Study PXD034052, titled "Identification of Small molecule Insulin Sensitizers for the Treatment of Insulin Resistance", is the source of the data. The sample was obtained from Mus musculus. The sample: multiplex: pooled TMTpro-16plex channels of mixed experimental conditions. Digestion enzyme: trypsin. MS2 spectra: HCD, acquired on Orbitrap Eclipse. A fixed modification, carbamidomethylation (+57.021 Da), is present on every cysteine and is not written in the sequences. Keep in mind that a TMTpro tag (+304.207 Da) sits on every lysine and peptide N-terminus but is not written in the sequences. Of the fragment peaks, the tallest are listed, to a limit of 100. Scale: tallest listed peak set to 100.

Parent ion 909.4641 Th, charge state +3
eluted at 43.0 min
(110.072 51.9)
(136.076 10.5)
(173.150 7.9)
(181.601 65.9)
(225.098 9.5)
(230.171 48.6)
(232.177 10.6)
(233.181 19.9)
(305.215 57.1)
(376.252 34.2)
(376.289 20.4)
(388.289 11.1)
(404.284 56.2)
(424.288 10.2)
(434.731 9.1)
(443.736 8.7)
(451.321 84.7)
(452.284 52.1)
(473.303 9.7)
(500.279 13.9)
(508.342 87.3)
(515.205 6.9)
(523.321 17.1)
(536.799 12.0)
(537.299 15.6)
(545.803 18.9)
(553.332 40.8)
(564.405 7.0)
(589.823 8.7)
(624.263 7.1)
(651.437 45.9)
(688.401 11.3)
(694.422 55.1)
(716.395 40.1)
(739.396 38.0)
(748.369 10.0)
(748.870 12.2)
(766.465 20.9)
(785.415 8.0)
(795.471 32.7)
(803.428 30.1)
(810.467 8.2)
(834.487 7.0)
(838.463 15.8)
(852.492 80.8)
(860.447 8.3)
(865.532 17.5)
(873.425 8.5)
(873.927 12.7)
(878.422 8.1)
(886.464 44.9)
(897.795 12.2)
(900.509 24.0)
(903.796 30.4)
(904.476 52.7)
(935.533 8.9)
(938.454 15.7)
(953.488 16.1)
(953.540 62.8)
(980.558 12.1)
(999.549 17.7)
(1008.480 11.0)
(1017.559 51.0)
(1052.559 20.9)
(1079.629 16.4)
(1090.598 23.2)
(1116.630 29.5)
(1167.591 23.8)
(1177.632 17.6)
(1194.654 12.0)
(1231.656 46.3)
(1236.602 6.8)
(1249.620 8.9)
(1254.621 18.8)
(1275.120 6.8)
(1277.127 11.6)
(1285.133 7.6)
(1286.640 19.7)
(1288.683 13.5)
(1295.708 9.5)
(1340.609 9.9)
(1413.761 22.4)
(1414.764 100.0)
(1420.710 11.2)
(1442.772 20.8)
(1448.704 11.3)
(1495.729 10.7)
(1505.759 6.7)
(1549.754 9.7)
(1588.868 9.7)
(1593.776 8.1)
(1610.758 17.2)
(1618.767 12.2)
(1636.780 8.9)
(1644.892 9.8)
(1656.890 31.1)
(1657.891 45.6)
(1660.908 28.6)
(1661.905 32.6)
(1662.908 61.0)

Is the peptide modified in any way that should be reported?
No.

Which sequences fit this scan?
FTYSTLVDGCTSHTGTWGK
Confidence: 99%

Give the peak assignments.
110.072 -> imm(H), 136.076 -> imm(Y), 225.098 -> internal-SH, 305.215 -> tag ion, 424.288 -> a1, 451.321 -> y1, 452.284 -> b1, 508.342 -> y2, 536.799 -> y7-H2O++, 537.299 -> y7-H2O++ isotope, 545.803 -> y7++, 553.332 -> b2, 688.401 -> a3, 694.422 -> y3, 716.395 -> b3, 748.369 -> y11++, 748.870 -> y11++ isotope, 785.415 -> b4-H2O, 795.471 -> y4, 803.428 -> b4, 834.487 -> y5-H2O, 852.492 -> y5, 878.422 -> b13-H2O++, 886.464 -> b5-H2O, 903.796 -> precursor-NH3+++, 904.476 -> b5, 935.533 -> y6-H2O, 953.540 -> y6, 999.549 -> b6-H2O, 1017.559 -> b6, 1090.598 -> y7, 1116.630 -> b7, 1177.632 -> y8, 1231.656 -> b8, 1288.683 -> b9, 1420.710 -> y10-H2O, 1448.704 -> b10, 1495.729 -> y11, 1549.754 -> b11, 1610.758 -> y12, 1618.767 -> b12-H2O, 1636.780 -> b12

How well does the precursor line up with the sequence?
The m/z should be 909.4628 in theory, so the error is +1.4 ppm.

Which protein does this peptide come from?
Collagen alpha-1(I) chain (Col1a1, P11087), residues 1395 to 1413.